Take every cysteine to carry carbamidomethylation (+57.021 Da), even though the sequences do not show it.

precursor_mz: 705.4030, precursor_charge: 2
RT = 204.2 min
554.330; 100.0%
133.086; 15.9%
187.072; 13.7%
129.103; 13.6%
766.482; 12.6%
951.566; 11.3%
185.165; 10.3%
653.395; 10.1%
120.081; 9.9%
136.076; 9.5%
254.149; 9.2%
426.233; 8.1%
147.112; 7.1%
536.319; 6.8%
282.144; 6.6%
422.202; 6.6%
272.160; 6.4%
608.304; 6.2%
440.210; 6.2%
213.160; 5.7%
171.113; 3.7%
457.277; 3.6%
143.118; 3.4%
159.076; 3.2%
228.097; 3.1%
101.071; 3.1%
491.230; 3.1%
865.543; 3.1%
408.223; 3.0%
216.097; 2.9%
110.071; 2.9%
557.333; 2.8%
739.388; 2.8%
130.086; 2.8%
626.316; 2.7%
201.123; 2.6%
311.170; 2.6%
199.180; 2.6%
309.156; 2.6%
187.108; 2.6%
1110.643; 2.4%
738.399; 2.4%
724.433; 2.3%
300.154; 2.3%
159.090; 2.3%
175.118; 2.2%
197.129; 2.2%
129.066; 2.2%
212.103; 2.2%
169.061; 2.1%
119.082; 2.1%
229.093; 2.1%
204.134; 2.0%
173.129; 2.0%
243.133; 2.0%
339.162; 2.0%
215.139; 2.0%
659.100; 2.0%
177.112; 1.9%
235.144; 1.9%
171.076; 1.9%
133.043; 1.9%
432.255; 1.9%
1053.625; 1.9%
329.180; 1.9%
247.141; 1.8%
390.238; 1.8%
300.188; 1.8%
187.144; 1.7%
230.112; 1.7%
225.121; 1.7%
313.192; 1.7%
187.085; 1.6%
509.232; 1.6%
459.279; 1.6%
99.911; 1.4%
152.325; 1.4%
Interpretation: EGIGTSVLVPPNVK
Estimated confidence: almost certain, 99%
Modifications: none; Formula: C63H108N16O20; Calculated mass: 1408.7926 Da; Precursor error: -0.8 ppm; Matched intensity: 61%; Bonds covered: 9 of 13; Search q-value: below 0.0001; Neutral mass: 1408.791 Da
Annotated peaks: 129.103 y1-H2O, 130.086 y1-NH3, 143.118 int GI-CO, 147.112 y1, 159.076 a2, 169.061 b2-H2O, 171.113 int GI, 185.165 int VL-CO, 187.072 b2, 187.108 int SV, 197.129 int VP, 212.103 int PN, 213.160 int VL, 272.160 a3, 282.144 b3-H2O, 300.154 b3, 300.188 int SVL, 309.156 int PPN, 311.170 int PNV, 329.180 int GIGT, 339.162 b4-H2O, 408.223 int VPPN, 440.210 b5-H2O, 457.277 y4, 554.330 y5, 626.316 b7-H2O, 653.395 y6, 739.388 b8-H2O, 766.482 y7, 865.543 y8, 1053.625 y10, 1110.643 y11

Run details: Biological source: Trichoplax sp. H2. Proteolytic enzyme: trypsin. Mass spectrometer: Q Exactive. Fragmentation method: HCD.